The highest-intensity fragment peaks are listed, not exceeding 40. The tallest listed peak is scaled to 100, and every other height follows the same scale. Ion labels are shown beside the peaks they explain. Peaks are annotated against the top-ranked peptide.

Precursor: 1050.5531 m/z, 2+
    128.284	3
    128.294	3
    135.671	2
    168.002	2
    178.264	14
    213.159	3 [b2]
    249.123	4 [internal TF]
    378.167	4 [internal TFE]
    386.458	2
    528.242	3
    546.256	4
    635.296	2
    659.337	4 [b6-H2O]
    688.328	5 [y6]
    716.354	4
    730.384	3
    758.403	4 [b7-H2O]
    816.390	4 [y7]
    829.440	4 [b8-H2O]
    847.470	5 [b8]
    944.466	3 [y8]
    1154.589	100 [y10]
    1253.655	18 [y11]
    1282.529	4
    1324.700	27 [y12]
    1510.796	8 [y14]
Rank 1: LVTFESVAVPLQQGAEQQR
Confidence: strong
Modified residues: none | Chemical formula: C92H150N26O30 | Calculated monoisotopic mass: 2099.1011 Da | Cleavages seen: 8 of 18 | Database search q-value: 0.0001 | Residues the ladder does not order: L1-V2, T3-E5, S6-V7, P10-L11, G14-R19

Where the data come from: Species: Mus musculus. Protein digestion was performed with trypsin. Spectra were acquired by HCD fragmentation; the instrument was Orbitrap Fusion Lumos.